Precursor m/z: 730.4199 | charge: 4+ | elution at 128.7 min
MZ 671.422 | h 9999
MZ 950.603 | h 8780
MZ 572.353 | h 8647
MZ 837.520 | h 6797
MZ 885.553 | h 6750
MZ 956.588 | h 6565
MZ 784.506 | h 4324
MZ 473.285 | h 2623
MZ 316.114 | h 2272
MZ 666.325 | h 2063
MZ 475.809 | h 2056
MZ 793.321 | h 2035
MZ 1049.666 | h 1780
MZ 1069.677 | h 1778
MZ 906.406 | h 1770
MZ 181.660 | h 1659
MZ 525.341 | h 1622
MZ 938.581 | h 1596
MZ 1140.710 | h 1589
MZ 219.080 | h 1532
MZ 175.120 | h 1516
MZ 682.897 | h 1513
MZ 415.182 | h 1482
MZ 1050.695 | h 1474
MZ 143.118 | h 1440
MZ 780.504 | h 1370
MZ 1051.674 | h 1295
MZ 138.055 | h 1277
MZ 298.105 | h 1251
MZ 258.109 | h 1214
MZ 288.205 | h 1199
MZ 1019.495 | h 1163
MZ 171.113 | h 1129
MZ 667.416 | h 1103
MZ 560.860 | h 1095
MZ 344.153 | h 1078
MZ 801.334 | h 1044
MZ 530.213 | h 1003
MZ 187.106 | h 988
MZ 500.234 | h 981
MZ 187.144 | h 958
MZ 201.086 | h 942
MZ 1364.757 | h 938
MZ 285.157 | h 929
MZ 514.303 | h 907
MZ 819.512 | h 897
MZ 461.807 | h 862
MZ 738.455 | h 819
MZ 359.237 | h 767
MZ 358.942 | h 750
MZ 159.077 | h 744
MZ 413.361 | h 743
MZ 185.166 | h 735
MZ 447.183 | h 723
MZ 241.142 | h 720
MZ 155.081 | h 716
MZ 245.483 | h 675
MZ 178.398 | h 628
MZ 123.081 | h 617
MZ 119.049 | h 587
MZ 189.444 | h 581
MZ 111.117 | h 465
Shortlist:
1. VAGTGKPLLIVAEDVEGEALATLVVNAIR 99%
Formula: C130H224N34O41
Theoretical neutral mass: 2917.6488 Da
Error: +0.6 ppm
From protein: Chaperonin GroEL 1 (groEL1, P9WPE9)
Neutral mass: 2917.650 Da
Residues the ladder does not order: V1-A2, G3-K6, P7-L9, E13-D14, V15-E18
Interpreted peaks:
MZ 671.422 | h 9999 | annotation y6
MZ 950.603 | h 8780 | annotation b10
MZ 572.353 | h 8647 | annotation y5
MZ 837.520 | h 6797 | annotation b9
MZ 885.553 | h 6750 | annotation y8
MZ 956.588 | h 6565 | annotation y9
MZ 784.506 | h 4324 | annotation y7
MZ 473.285 | h 2623 | annotation y4
MZ 316.114 | h 2272 | annotation AED internal
MZ 666.325 | h 2063 | annotation n/a
MZ 475.809 | h 2056 | annotation b10++
MZ 793.321 | h 2035 | annotation n/a
MZ 1049.666 | h 1780 | annotation b11
MZ 1069.677 | h 1778 | annotation y10
MZ 906.406 | h 1770 | annotation n/a
MZ 181.660 | h 1659 | annotation n/a
MZ 525.341 | h 1622 | annotation b11++
MZ 938.581 | h 1596 | annotation y9-H2O
MZ 1140.710 | h 1589 | annotation y11
MZ 219.080 | h 1532 | annotation n/a
MZ 175.120 | h 1516 | annotation y1
MZ 682.897 | h 1513 | annotation b14++
MZ 415.182 | h 1482 | annotation VAED internal
MZ 1050.695 | h 1474 | annotation n/a
MZ 143.118 | h 1440 | annotation a2
MZ 780.504 | h 1370 | annotation n/a
MZ 1051.674 | h 1295 | annotation y10-H2O
MZ 138.055 | h 1277 | annotation n/a
MZ 298.105 | h 1251 | annotation AED-H2O internal
MZ 258.109 | h 1214 | annotation GEA internal
MZ 288.205 | h 1199 | annotation y2
MZ 1019.495 | h 1163 | annotation n/a
MZ 171.113 | h 1129 | annotation b2
MZ 667.416 | h 1103 | annotation n/a
MZ 560.860 | h 1095 | annotation b12++
MZ 344.153 | h 1078 | annotation n/a
MZ 801.334 | h 1044 | annotation n/a
MZ 530.213 | h 1003 | annotation n/a
MZ 187.106 | h 988 | annotation n/a
MZ 500.234 | h 981 | annotation n/a
MZ 187.144 | h 958 | annotation n/a
MZ 201.086 | h 942 | annotation AE internal
MZ 1364.757 | h 938 | annotation n/a
MZ 285.157 | h 929 | annotation VNA internal
MZ 514.303 | h 907 | annotation b6
MZ 819.512 | h 897 | annotation b9-H2O
MZ 461.807 | h 862 | annotation n/a
MZ 738.455 | h 819 | annotation n/a
MZ 359.237 | h 767 | annotation y3
MZ 358.942 | h 750 | annotation n/a
MZ 159.077 | h 744 | annotation GT internal
MZ 413.361 | h 743 | annotation n/a
MZ 185.166 | h 735 | annotation n/a
MZ 447.183 | h 723 | annotation n/a
MZ 241.142 | h 720 | annotation n/a
MZ 155.081 | h 716 | annotation n/a
MZ 245.483 | h 675 | annotation n/a
MZ 178.398 | h 628 | annotation n/a
MZ 123.081 | h 617 | annotation n/a
MZ 119.049 | h 587 | annotation n/a
MZ 189.444 | h 581 | annotation n/a
MZ 111.117 | h 465 | annotation n/a

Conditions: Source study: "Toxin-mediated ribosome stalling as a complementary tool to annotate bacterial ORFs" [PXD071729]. Organism of origin: Mycobacterium tuberculosis H37Rv. Protease: trypsin. The spectra were recorded on Orbitrap Eclipse.